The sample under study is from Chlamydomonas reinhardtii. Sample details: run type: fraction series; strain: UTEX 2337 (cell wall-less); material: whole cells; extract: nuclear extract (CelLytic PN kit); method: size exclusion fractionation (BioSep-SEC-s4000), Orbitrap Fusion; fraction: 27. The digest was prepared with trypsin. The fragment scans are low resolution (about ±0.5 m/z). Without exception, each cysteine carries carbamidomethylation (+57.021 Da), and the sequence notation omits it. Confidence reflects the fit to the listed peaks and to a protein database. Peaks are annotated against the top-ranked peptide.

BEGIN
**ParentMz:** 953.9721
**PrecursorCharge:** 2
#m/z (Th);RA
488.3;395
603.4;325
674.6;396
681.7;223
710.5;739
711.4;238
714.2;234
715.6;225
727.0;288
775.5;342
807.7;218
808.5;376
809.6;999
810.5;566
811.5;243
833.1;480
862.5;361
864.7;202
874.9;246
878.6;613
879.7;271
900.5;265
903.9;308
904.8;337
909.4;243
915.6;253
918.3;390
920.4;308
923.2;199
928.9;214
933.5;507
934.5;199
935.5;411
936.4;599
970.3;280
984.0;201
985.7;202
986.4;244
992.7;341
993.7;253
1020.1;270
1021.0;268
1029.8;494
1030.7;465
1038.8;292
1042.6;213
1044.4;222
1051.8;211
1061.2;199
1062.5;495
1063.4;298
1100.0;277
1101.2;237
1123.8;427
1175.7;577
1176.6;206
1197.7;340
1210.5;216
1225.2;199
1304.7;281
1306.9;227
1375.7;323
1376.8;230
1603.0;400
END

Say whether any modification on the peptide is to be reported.
Modifications to report: none.

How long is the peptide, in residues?
Residues: 19.

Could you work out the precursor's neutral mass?
First m/z − 1.00728, then × 2: 1905.930 Da.

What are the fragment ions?
775.5 = y8 | 862.5 = y9 | 933.5 = y10 | 1062.5 = y11 | 1175.7 = y12 | 1375.7 = y14 | 833.1 = y17^2+ | 603.4 = y6 or b6 | 1304.7 = y13 or b13 | 934.5 = y10 isotope | 1063.4 = y11 isotope | 1176.6 = y12 isotope | 1376.8 = y14 isotope

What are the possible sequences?
LEAFAAELEASGDKEGAAK
Match probability: 99%